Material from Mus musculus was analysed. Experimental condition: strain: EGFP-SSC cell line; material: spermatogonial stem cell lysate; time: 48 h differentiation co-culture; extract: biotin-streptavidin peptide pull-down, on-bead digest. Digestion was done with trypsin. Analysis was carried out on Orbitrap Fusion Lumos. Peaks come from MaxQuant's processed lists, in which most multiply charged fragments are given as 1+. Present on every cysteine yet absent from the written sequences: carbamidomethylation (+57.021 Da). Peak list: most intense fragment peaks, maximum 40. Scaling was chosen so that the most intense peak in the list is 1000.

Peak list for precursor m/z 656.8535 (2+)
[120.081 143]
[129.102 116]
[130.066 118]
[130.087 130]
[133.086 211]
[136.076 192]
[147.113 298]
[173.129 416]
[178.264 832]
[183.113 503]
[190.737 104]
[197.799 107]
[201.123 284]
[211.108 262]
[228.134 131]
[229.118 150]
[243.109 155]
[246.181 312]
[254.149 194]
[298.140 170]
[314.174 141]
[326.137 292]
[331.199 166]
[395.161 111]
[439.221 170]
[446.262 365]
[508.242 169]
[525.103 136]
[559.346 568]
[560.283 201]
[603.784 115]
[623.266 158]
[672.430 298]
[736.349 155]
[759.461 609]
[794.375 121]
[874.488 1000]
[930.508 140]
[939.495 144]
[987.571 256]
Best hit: N[-17.0265]LDLDSIIAEVK
Probability: 0.60
Labelled peaks: 129.102 -> y(1)-H2O | 130.087 -> y(1)-NH3 | 147.113 -> y(1) | 173.129 -> internal-SI-CO | 183.113 -> a(2) | 201.123 -> internal-SI | 211.108 -> b(2) | 229.118 -> internal-LD | 246.181 -> y(2) | 298.140 -> a(3) | 314.174 -> internal-IAE | 326.137 -> b(3) | 439.221 -> b(4) | 446.262 -> y(4) | 559.346 -> y(5) | 623.266 -> b(6)-H2O | 672.430 -> y(6) | 736.349 -> b(7)-H2O | 759.461 -> y(7) | 874.488 -> y(8) | 987.571 -> y(9)